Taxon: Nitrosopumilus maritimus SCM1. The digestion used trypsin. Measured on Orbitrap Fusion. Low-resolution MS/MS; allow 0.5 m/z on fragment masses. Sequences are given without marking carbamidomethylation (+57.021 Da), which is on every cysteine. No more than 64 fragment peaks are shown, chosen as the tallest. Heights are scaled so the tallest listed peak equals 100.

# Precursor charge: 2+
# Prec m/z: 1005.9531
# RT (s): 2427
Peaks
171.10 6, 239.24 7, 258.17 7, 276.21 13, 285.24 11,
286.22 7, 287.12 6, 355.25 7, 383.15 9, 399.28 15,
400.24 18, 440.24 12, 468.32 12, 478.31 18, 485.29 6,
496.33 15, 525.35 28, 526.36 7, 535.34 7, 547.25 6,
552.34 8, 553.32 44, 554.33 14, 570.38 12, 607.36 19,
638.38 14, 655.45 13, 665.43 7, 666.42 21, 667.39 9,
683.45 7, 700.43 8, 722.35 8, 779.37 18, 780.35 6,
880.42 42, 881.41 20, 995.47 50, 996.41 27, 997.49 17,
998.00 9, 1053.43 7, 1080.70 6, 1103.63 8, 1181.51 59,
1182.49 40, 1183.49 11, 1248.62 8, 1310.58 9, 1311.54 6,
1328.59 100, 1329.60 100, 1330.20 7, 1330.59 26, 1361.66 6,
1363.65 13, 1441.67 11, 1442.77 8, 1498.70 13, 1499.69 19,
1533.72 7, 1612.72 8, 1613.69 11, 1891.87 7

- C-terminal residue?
  That is lysine (K).

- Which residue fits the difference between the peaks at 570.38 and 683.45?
  The gap is 113.07, which matches leucine or isoleucine (L/I), residue mass 113.08.

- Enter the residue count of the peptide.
  18 residues long.

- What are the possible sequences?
  LGLDNGIFWDTGDESDEK, 0.99

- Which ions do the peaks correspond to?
  1328.59 y11 | 1329.60 y11 isotope | 1181.51 y10 | 995.47 y9 | 553.32 b6-NH3 | 880.42 y8 | 1182.49 y10 isotope | 996.41 y9 isotope | 666.42 b7-NH3 | 881.41 y8 isotope | 607.36 y5 | 478.31 y4 | 779.37 y7 | 496.33 b5-NH3 | 399.28 b4 | 554.33 b6-NH3 isotope | 1498.70 y13 | 276.21 y2 | 655.45 a7 | 570.38 b6 | 1441.67 y12 | 1310.58 y11-H2O | 667.39 b7-NH3 isotope | 722.35 y6 | 1442.77 y12 isotope | 1103.63 a10 | 552.34 b6-H2O | 1612.72 y14 | 1533.72 b14 | 683.45 b7 | 665.43 b7-H2O | 258.17 y2-H2O | 780.35 y7 isotope | 171.10 b2 | 485.29 a5

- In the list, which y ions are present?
  y2, y4, y5, y6, y7, y8, y9, y10, y11, y12, y13 and y14.

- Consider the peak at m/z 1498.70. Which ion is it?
  The ion at m/z 1498.70 is y13, corresponding to the last 13 residues (GIFWDTGDESDEK), charge 1+.

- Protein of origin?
  Pyruvate flavodoxin/ferredoxin oxidoreductase domain protein (Nmar_0413, A9A5B0), residues 463 to 480.

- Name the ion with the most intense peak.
  The ion y11 gives the peak at m/z 1328.59; it corresponds to the last 11 residues (FWDTGDESDEK), charge 1+.